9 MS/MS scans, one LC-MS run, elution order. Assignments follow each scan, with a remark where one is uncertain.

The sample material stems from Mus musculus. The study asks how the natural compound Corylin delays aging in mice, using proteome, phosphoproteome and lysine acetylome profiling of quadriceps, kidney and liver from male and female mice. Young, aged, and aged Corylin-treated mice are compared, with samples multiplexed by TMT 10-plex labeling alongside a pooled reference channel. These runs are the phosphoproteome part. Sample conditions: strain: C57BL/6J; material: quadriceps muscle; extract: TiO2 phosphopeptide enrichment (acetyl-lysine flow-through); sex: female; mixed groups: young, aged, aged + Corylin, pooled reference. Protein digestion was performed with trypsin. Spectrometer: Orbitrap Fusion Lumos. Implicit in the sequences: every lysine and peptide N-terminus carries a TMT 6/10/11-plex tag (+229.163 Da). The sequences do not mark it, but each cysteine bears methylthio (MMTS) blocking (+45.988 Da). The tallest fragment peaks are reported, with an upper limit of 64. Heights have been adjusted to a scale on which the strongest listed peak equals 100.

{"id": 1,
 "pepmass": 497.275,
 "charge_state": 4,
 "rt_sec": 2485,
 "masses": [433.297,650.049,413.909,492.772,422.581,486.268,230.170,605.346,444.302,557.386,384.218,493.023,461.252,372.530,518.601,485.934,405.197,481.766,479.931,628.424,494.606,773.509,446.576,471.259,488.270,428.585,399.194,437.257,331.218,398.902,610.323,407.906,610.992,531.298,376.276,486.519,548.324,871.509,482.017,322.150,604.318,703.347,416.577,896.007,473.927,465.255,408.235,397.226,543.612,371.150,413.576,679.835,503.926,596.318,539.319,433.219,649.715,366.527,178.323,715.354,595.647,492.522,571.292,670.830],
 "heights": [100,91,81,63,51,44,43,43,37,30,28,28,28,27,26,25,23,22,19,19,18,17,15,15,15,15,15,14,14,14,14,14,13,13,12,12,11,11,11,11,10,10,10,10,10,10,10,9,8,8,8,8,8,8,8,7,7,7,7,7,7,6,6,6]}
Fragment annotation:
ion	m/z
y1	376.276
y2	433.297
y3	548.324
y4	605.346
y6+++	372.530
y9++	679.835
y10++	715.354
b1	331.218
b2	444.302
b3	557.386
b4	628.424
b7	871.509
y3-NH3	531.298
y5-NH3++	371.150
y9-H2O++	670.830
precursor-H2O++++	492.772
precursor-NH3++++	493.023
cleaved tag	230.170
Plausible peptides:
  TLLAAGDKDGDGK with a calcium ion in place of two protons (+37.947 Da); the site is not settled - high, 90%
Protein: Parvalbumin alpha (Pvalb, P32848)
Organism: Mus musculus

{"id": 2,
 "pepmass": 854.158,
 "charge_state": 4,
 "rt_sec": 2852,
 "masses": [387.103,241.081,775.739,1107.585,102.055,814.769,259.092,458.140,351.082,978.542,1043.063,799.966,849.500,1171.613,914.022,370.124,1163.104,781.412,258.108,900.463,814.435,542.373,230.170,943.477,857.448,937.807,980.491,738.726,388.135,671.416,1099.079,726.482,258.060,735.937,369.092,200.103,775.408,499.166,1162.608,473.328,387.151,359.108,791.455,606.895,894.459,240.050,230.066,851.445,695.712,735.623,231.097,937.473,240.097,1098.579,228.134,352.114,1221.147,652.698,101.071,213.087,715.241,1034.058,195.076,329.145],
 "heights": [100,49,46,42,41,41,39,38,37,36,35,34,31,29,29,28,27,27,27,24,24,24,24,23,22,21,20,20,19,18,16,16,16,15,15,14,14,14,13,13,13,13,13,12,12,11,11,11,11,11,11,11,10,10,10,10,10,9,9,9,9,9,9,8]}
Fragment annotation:
ion	m/z
y2	473.328
y4	726.482
y5++	542.373
y6++	606.895
y7++	671.416
y8++	735.937
y9-H2O++	791.455
immonium Q	101.071
immonium E	102.055
cleaved tag	230.170
Plausible peptides:
  SDEET[Phospho]EQVEEEAQEEEEKPRPK via the M+1 peak - low, 40%
  S[Phospho]DEETEQVEEEAQEEEEKPRPK via the M+1 peak - very low, 35%
Localization is not certain.

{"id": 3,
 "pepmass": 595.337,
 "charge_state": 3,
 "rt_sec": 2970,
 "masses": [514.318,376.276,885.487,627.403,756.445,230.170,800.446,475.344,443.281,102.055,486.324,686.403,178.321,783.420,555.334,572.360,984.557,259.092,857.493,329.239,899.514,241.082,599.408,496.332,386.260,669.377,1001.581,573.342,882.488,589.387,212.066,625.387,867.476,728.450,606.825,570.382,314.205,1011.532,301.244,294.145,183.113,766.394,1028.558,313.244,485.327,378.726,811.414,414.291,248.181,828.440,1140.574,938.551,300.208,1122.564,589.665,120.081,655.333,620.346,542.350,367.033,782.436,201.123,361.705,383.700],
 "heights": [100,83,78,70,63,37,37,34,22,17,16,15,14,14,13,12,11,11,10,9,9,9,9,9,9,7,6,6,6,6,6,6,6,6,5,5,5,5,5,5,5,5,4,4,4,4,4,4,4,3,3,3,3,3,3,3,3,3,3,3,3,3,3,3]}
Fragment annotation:
ion	m/z
y1	376.276
y2	475.344
y3	572.360
y4	686.403
y5	800.446
y6	899.514
y7	1028.558
b1	329.239
b2	443.281
b3	514.318
b4	627.403
b5	756.445
b6	885.487
b7	984.557
y3-NH3	555.334
y4-NH3	669.377
y5-NH3	783.420
y6-NH3	882.488
y7-NH3	1011.532
y8-NH3	1140.574
b6-H2O	867.476
a1	301.244
a3	486.324
a4	599.408
a5	728.450
a6	857.493
precursor-NH3+++	589.665
internal NN[Ammonia-loss]	212.066
internal EE-H2O	241.082
internal EE	259.092
immonium E	102.055
cleaved tag	230.170
Plausible peptides:
  VNAIEEVNNN[Ammonia-loss]VK - moderate, 65%
  VNAIEEVNN[Ammonia-loss]NVK - very low, 5%
Localization is not certain.

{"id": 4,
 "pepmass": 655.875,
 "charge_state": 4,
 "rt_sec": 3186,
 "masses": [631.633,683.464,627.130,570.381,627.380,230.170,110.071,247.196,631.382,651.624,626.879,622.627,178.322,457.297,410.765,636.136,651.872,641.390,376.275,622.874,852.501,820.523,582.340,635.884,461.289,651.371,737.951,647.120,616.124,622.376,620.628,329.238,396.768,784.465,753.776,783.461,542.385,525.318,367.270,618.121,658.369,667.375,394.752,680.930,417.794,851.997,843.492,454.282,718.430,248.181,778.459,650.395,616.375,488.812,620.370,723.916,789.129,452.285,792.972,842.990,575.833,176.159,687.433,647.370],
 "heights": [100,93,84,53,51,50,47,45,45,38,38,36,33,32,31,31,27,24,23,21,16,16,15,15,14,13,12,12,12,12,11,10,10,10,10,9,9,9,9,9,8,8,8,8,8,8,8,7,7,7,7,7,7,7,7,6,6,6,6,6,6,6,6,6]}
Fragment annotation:
ion	m/z
y1	376.275
y2++	367.270
y4++	488.812
b1	329.238
b2	457.297
b3	570.381
b4	683.464
b5	820.523
b5++	410.765
b6++	454.282
a3	542.385
precursor-NH3++++	651.371
immonium H	110.071
cleaved tag	230.170
precursor-NH3++++ isotope	651.624
precursor-NH3++++ 2nd isotope	651.872
Plausible peptides:
  VQLLHSQNT[Phospho]SLIN[Deamidated]QKK via the M+1 peak - very low, 35%
  VQLLHSQN[Deamidated]T[Phospho]SLINQKK via the M+1 peak - very low, 20%
  VQLLHSQNT[Phospho]SLINQ[Deamidated]KK via the M+1 peak - very low, 15%

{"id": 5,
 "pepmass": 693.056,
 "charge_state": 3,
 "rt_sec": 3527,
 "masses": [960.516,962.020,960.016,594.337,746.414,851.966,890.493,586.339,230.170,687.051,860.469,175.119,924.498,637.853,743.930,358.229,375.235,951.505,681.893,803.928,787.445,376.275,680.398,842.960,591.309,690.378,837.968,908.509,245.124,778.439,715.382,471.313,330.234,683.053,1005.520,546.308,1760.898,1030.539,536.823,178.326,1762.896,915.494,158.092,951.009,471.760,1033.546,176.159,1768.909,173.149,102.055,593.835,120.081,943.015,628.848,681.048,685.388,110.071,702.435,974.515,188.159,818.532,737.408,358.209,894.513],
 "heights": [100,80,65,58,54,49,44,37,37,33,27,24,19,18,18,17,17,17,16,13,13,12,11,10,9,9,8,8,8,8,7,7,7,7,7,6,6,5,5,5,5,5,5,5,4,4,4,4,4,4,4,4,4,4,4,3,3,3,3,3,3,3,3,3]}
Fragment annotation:
ion	m/z
y1	175.119
y3	375.235
y5	591.309
y6	690.378
y8	890.493
y9	1005.520
y10++	681.893
y11++	746.414
y12++	803.928
y13++	860.469
b1	358.229
b2	471.313
b3	586.339
b4	715.382
b5++	536.823
b6++	594.337
b7++	637.853
b9++	743.930
b10++	787.445
b11++	851.966
b12++	908.509
y1-NH3	158.092
y2-NH3	245.124
y3-NH3	358.209
y11-H2O++	737.408
b7-H2O++	628.848
b8-H2O++	685.388
b10-H2O++	778.439
b11-H2O++	842.960
b13-H2O++	943.015
a1	330.234
precursor-H2O+++	687.051
immonium E	102.055
cleaved tag	230.170
Plausible peptides:
  QLDEKDSLVSQ[Deamidated]LSR - very high, 99%
Theoretical neutral mass: 2076.1468 Da
Explained intensity: 59%
Protein: Myosin-1 (Myh1, Q5SX40)
Organism: Mus musculus

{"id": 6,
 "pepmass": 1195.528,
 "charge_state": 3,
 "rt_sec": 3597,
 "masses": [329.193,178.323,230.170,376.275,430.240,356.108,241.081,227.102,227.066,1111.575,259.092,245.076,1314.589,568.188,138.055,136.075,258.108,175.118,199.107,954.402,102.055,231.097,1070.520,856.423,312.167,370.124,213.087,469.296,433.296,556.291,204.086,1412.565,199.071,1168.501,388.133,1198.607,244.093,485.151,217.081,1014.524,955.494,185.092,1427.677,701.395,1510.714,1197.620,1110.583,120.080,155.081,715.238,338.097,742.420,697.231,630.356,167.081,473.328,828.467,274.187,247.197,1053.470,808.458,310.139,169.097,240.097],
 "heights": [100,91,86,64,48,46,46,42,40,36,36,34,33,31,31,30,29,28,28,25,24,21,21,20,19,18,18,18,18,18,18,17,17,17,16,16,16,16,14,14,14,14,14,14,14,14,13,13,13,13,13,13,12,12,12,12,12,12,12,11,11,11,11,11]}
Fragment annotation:
ion	m/z
y1	175.118
y3	329.193
y4	430.240
y6	630.356
y7	701.395
y10	1014.524
y11	1111.575
y11++	556.291
y12	1198.607
b6	954.402
b7	1053.470
b8	1168.501
b10	1412.565
y3-NH3	312.167
y15-H2O	1510.714
b3-H3PO4	469.296
b6-H3PO4	856.423
b7-H3PO4	955.494
b8-H3PO4	1070.520
b10-H3PO4	1314.589
b11-H3PO4	1427.677
internal EEE-H2O	370.124
internal EEE	388.133
immonium E	102.055
cleaved tag	230.170
Plausible peptides:
  LGS[Phospho]EEEVDEDLTVDESSQDSPPSQ[Deamidated]ASLTPGR - high, 90%
Theoretical neutral mass: 3583.5777 Da
Explained intensity: 42%
Protein: Microtubule-associated protein tau (Mapt, P10637)
Organism: Mus musculus

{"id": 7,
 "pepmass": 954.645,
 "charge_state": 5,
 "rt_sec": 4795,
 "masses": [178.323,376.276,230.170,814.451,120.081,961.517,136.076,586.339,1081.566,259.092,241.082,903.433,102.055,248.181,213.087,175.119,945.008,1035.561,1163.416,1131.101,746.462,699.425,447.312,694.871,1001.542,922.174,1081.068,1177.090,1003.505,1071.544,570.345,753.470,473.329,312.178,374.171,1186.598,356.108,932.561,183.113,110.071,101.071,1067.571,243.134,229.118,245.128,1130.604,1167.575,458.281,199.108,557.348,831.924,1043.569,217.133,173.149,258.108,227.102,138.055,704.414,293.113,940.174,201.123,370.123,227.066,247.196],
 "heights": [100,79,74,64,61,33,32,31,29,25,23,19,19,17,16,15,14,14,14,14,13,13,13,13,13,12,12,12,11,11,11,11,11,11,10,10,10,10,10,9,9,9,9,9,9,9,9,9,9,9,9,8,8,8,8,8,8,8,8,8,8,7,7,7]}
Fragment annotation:
ion	m/z
y1	175.119
y2	312.178
y7	903.433
b3	586.339
b4	699.425
b5	814.451
b6	961.517
internal PDK	570.345
immonium E	102.055
immonium H	110.071
immonium F	120.081
immonium Y	136.076
cleaved tag	230.170
Plausible peptides:
  LNEIDFY[Phospho]EAFM[Oxidation]EEPMTIPDKPNSEEEIVSFVEEHR via the M+1 peak - low, 45%
  LNEIDFYEAFM[Oxidation]EEPMTIPDKPNS[Phospho]EEEIVSFVEEHR via the M+1 peak - very low, 5%
Localization is not certain.

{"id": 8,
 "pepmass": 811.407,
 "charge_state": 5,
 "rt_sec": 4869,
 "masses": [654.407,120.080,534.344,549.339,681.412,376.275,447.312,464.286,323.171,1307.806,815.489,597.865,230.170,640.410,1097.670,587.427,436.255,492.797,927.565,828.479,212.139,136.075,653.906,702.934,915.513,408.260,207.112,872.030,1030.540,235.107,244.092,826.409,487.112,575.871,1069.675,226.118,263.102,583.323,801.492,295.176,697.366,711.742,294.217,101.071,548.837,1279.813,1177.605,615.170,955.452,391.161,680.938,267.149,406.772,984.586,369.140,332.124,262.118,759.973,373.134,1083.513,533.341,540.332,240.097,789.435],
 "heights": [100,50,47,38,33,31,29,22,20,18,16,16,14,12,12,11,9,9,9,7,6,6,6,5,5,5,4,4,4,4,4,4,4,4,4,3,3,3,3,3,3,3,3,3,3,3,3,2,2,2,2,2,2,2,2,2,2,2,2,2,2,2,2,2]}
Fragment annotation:
ion	m/z
y1	376.275
y2	447.312
y3	534.344
y4	681.412
y5	828.479
y6	915.513
y7	1030.540
y8	1177.605
b1	587.427
b1++	294.217
b3++	406.772
b4	927.565
b4++	464.286
b5	984.586
b5++	492.797
b6	1097.670
b6++	549.339
b7++	597.865
b8	1307.806
b8++	654.407
b9++	702.934
b11++	815.489
b12++	872.030
b6-H2O++	540.332
a6	1069.675
a8	1279.813
internal SF-CO	207.112
internal PQ	226.118
internal SF	235.107
internal QN[Deamidated]	244.092
internal FN	262.118
internal DF	263.102
internal PPQ	323.171
internal NEE	373.134
internal FNE	391.161
internal LPPQ	436.255
internal PPQIF	583.323
internal PPQIFN	697.366
immonium Q	101.071
immonium F	120.080
immonium Y	136.075
cleaved tag	230.170
Plausible peptides:
  KPQN[Deamidated]GIPLPPQIFNEEQYCGDFDSFFSAK via the M+2 peak - high, 90%
Theoretical neutral mass: 4050.0152 Da
Explained intensity: 88%
Protein: SH3 domain-binding glutamic acid-rich protein (Sh3bgr, Q9WUZ7)
Organism: Mus musculus

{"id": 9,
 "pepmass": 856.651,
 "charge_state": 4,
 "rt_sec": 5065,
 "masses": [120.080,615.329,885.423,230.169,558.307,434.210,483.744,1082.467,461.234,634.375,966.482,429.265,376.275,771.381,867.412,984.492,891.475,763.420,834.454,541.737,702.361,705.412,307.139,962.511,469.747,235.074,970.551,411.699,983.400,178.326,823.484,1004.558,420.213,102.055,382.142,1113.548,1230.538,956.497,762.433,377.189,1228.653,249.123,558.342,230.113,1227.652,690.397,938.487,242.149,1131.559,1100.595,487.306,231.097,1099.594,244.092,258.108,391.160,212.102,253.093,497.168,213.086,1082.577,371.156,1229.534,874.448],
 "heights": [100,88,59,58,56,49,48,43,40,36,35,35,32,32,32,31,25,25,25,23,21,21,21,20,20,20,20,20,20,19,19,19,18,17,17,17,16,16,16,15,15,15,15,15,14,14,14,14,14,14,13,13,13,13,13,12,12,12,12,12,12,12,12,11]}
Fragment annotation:
ion	m/z
b3	429.265
b4	558.307
b5	615.329
b6	702.361
b8	983.400
b9	1082.467
b10	1229.534
y1-H2O	102.055
y2-H2O	249.123
y7-H2O	1082.577
b7-H3PO4	771.381
b8-H3PO4	885.423
b9-H3PO4	984.492
b10-H3PO4	1131.559
internal GAE	258.108
internal FSM[Oxidation]	382.142
internal FDQ	391.160
internal SM[Oxidation]FD	497.168
internal KEA	558.342
internal EFK	634.375
internal FKEA	705.412
internal QEFK	762.433
internal EFKE	763.420
immonium F	120.080
cleaved tag	230.169
b10 isotope	1230.538
Plausible peptides:
  AGAEGSS[Phospho]NVFSM[Oxidation]FDQTQIQEFKEAFT - moderate, 80%
  AGAEGS[Phospho]SNVFSM[Oxidation]FDQTQIQEFKEAFT - very low, 5%
Localization is not certain.
Protein: Myosin regulatory light chain 11 (Myl11, P97457)
Organism: Mus musculus